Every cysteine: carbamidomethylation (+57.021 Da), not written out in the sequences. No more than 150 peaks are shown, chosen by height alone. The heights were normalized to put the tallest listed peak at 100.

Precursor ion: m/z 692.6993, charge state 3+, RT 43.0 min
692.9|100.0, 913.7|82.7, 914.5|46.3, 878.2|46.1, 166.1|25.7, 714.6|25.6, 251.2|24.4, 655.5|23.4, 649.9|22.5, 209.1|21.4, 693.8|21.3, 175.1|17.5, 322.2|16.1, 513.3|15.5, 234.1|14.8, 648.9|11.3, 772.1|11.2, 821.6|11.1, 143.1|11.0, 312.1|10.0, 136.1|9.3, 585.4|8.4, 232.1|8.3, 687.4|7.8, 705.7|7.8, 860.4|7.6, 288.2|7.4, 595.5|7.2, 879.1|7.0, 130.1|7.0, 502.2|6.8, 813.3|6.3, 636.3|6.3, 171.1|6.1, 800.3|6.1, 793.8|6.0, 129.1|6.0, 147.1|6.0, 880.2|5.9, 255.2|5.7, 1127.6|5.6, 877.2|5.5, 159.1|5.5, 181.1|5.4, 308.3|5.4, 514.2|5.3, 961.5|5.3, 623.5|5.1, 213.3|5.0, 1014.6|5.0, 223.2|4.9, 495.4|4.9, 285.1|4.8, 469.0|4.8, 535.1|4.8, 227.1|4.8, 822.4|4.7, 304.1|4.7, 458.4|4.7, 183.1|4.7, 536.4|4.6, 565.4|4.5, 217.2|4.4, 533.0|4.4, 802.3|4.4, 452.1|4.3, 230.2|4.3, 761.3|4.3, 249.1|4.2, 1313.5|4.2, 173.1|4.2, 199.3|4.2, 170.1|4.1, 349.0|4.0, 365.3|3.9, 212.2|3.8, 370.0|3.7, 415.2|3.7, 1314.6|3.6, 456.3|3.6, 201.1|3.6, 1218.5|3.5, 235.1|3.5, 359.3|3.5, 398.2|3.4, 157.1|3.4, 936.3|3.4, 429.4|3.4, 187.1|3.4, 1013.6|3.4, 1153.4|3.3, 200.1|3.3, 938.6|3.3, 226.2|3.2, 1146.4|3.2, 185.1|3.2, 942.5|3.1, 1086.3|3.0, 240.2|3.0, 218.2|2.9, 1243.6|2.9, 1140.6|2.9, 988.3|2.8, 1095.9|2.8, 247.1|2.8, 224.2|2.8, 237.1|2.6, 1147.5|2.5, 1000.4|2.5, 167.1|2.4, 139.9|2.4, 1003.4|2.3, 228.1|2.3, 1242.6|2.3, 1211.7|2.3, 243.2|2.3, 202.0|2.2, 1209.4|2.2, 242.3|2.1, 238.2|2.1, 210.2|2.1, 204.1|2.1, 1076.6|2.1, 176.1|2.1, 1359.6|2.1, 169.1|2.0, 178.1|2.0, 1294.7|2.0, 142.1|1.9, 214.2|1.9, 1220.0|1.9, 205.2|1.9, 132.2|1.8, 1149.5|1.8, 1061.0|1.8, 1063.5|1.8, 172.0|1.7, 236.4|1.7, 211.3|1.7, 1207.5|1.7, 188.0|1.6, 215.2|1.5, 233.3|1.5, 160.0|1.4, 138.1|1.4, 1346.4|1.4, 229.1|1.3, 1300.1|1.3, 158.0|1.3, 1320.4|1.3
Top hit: IHALVDEERVNTADALGPR
Certainty: firm
Other contenders: none found
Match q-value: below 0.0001
Protein match: Cob(II)yrinic acid a,c-diamide reductase (bluB, I7GFC4)
Residues: 71-89
Protein's organism: Mycolicibacterium smegmatis
Neutral mass: 2075.076 Da
Order not fixed by the main ion series: I1-H2, V10-D14, A15-P18
Ions assigned:
* 175.1 = y1 +R
* 513.3 = y5
* 1013.6 = y10
* 585.4 = y11^2 +R
* 649.9 = y12^2 +E
* 714.6 = y13^2 +E
* 772.1 = y14^2 +D
* 821.6 = y15^2 +V
* 878.2 = y16^2 +L
* 913.7 = y17^2 +A
* 251.2 = b2 +IH
* 322.2 = b3 +A
* 1063.5 = b9
* 312.1 = y3-NH3
* 223.2 = a2
* 514.2 = y5 iso1

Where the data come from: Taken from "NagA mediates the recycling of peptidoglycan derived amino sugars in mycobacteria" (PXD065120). Organism: Mycolicibacterium smegmatis. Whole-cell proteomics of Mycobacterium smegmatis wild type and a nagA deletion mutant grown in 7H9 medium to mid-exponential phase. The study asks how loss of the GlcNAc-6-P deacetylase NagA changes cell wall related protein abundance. Sample details: material: whole cells; medium: Middlebrook 7H9; time: mid-exponential phase (OD600 0.8); genotype: wild type. Cleavage enzyme: trypsin. Measured on Orbitrap Fusion. The fragment scans are low resolution (about ±0.5 m/z).